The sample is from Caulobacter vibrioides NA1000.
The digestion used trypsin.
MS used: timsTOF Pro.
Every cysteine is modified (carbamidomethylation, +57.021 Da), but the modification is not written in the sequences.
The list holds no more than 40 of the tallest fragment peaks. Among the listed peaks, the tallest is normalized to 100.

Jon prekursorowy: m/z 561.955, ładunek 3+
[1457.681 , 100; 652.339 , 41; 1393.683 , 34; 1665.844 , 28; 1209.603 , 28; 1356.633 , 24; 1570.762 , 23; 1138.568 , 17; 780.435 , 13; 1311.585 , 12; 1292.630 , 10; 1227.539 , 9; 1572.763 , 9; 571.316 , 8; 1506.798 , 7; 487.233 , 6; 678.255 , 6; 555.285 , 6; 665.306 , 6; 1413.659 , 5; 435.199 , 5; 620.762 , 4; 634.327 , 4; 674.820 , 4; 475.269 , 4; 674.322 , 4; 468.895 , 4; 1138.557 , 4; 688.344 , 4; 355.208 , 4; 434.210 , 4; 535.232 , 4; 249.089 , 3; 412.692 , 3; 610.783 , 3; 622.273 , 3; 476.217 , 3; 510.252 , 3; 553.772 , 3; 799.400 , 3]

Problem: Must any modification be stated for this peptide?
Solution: Reportable modification: yes; oxidation on M4.

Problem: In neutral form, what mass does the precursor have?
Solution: 1682.843 Da = 3 × (m/z − 1.00728).

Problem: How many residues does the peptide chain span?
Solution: Number of residues: 15.

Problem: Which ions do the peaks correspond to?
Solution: 1457.681: y13, 652.339: y6, 1393.683: y13-64, 1209.603: y11, 1356.633: y12, 1570.762: y14, 1138.568: y10, 780.435: y7, 1292.630: y12-64, 487.233: int. GWDK, 555.285: y5, 435.199: int. PAEH, 634.327: y6-18, 355.208: y3, 249.089: int. TM[+15.9949]

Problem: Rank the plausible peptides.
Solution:
  LLTM[+15.9949]AGWDKPAEHAK, probability 99%